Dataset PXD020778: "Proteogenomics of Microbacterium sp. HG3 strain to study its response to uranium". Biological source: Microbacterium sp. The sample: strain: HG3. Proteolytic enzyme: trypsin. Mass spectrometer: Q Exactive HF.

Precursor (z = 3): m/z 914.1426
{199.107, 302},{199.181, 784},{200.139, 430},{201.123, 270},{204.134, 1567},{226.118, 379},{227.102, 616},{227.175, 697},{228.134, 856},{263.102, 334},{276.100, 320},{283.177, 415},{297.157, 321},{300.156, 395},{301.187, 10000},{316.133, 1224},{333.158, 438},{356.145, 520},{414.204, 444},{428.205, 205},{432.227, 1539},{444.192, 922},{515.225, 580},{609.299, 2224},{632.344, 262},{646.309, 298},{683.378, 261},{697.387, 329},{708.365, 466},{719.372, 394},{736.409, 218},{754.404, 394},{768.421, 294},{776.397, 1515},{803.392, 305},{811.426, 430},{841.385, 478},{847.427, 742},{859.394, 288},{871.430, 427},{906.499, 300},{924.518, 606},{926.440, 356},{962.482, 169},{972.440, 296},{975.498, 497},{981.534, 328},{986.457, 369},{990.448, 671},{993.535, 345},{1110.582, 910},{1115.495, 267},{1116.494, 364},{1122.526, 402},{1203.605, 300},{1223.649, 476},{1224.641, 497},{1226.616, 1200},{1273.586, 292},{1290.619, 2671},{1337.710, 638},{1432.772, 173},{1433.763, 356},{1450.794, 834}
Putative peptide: LLSSGPQAGLGEINLPAM(ox)QAGSSIMPGK
Reliability: 99%
Mods: oxidation on M18
Formula: C117H198N32O39S2
Precursor mass error: +4.5 ppm
Share of listed intensity explained: 76%
From protein: Aspartate ammonia-lyase (PWF71_09765, A0AAJ5V9R9)
Observed mass: 2739.406 Da
Marked peaks: 199.18 = a2, 200.14 = internal IN-CO, 201.12 = internal LS, 204.13 = y2, 226.12 = internal PQ, 227.18 = b2, 228.13 = internal IN, 276.10 = internal M(ox)Q, 283.18 = y3-H2O, 297.16 = internal PQA, 300.16 = internal LGE, 301.19 = y3, 316.13 = internal PAM(ox), 432.23 = y4, 444.19 = internal PAM(ox)Q, 515.23 = internal PAM(ox)QA, 632.34 = y6, 683.38 = b7, 719.37 = y7, 736.41 = b8-H2O, 754.40 = b8, 776.40 = y8, 811.43 = b9, 847.43 = y9, 871.43 = y17-H2O^2+, 906.50 = b10-H2O, 924.52 = b10, 975.50 = y10, 981.53 = b11, 1110.58 = b12, 1122.53 = y11, 1223.65 = b13, 1226.62 = y13-CH4SO, 1273.59 = y13-NH3, 1290.62 = y13, 1337.71 = b14, 1432.77 = b15-H2O, 1433.76 = b15-NH3, 1450.79 = b15